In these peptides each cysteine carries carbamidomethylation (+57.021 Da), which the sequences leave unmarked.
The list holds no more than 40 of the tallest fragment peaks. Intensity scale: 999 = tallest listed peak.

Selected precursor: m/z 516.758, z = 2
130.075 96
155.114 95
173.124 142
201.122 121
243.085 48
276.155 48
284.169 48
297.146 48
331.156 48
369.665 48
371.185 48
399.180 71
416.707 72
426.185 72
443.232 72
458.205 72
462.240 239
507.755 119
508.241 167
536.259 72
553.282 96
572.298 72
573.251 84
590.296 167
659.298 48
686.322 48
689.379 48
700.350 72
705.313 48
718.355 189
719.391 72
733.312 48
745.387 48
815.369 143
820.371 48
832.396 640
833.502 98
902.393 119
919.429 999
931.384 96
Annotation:
y2 +EK	276.155
y3 +W	462.240
y4 +Q	590.296
y5 +Q	718.355
y6 +N	832.396
y6^2	416.707
y7 +S	919.429
b2 +LS	201.122
b4 +NQ	443.232
y5-H2O	700.350
y6-NH3	815.369
y7-NH3	902.393
b5-H2O	553.282
p-H2O^2	507.755
p-NH3^2	508.241
internal SNQQ	458.205
Top candidate: LSNQQWEK (99%)
Matched intensity: 68% | Bond coverage: 6 of 7 | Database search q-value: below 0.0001 | Precursor neutral mass: 1031.501 Da | Residues the ladder does not order: E7-K8

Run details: Digest: trypsin.